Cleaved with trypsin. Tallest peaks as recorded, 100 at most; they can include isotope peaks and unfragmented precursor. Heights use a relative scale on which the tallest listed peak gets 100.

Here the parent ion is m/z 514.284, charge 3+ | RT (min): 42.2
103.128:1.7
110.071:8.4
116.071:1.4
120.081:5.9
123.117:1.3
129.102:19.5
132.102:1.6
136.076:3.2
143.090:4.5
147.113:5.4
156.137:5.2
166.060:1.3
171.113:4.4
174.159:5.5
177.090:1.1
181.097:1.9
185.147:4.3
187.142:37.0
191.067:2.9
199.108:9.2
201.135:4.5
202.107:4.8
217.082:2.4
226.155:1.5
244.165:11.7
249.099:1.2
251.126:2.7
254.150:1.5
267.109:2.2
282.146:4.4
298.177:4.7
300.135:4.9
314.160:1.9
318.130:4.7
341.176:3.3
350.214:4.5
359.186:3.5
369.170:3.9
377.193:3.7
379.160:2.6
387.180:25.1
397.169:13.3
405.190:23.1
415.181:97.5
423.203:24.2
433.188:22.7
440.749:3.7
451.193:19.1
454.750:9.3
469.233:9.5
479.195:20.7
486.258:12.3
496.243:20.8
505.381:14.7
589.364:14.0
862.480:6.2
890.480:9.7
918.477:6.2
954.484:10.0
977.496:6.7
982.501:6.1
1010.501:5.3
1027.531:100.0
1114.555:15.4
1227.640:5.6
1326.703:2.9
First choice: TIVLHELDQFTPK, good
Mods: none
Formula: C71H113N17O21
What each peak is: 147.113 is y1 | 244.165 is y2 | 977.496 is y8 | 1114.555 is y9 | 1227.640 is y10 | 1326.703 is y11 | 129.102 is y1-H2O | 226.155 is y2-H2O | 359.186 is y6-H2O^2 | 187.142 is a2 | 110.071 is Imm-H | 120.081 is Imm-F